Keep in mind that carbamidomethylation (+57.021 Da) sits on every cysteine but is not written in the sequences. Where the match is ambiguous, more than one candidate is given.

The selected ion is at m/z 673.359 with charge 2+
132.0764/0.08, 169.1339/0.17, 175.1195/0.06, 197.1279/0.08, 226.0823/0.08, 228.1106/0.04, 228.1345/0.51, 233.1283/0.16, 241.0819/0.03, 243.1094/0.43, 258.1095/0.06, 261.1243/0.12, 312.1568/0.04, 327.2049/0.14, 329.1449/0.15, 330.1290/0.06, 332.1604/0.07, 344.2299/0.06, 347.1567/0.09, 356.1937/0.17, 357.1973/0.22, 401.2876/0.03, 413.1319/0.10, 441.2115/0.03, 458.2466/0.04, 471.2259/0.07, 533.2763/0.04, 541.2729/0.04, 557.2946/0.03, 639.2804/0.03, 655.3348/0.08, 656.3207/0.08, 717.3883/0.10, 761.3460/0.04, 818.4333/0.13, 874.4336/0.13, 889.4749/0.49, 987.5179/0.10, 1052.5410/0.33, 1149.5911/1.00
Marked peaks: [(169.13, "a2"), (175.12, "y1"), (197.13, "b2"), (233.13, "internal PY-CO"), (261.12, "internal PY"), (332.16, "internal PYA"), (401.29, "y3"), (717.39, "y6"), (818.43, "y7"), (889.47, "y8"), (1052.54, "y9"), (1149.59, "y10")]
Candidates:
1. PVPYATSNDLIR 99%
Modified residues: none
Molecular formula: C60H96N16O19
Cleavages seen: 7 of 11
Order not fixed by the main ion series: P1-V2, S7-D9

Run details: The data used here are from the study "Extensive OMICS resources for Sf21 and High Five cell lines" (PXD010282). Organisms in this study: Spodoptera frugiperda and Trichoplusia ni. Sample details: strain: High Five; material: cells; extract: tryptic peptides, high pH reversed-phase prefractionated; method: MaxQuant Andromeda peak list, HCD FTMS. The peptides come from proteins digested with trypsin. Peaks come from MaxQuant's processed lists, in which most multiply charged fragments are given as 1+.